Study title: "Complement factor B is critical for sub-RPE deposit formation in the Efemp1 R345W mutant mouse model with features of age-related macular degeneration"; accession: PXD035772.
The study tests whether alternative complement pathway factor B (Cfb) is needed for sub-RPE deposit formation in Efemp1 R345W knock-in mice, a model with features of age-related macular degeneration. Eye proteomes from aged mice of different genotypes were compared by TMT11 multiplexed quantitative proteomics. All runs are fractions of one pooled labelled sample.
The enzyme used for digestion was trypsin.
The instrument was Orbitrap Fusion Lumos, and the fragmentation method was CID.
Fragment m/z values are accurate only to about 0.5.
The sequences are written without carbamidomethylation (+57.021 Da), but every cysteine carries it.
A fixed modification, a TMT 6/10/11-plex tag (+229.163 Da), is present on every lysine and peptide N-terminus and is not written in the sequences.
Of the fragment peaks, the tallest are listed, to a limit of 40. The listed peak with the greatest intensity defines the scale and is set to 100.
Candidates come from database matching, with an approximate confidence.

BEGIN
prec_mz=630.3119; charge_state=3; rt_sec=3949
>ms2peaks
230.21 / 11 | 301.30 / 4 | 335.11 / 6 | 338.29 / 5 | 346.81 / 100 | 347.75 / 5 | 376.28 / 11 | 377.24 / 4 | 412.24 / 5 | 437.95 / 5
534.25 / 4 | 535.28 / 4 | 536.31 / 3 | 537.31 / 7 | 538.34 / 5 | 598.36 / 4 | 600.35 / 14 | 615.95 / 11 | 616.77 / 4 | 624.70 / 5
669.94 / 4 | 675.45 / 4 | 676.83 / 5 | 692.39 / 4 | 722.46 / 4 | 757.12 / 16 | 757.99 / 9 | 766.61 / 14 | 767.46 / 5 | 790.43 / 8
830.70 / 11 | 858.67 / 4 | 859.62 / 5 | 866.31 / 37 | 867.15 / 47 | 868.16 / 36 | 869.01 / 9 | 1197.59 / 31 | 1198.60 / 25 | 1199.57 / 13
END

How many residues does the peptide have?
It contains 11 residues.

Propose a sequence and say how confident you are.
FCANTCVDCRK 99%

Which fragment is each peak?
y3(2+) at 346.81 | b8 at 1197.59 | b8 M+1 at 1198.60 | y10(2+) at 757.12 | y1 at 376.28 | y4-NH3 at 790.43 | b2 at 537.31 | y9(2+) at 676.83 | b5(2+) at 412.24 | y3-NH3 at 675.45 | b4 at 722.46 | y3 at 692.39

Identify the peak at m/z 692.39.
The peak at m/z 692.39 is the ion y3, which here means the last 3 residues (CRK), charge 1+.

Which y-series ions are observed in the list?
y1, y3, y9 and y10.

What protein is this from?
Four and a half LIM domains protein 1 (Fhl1, P97447), residues 35 to 45.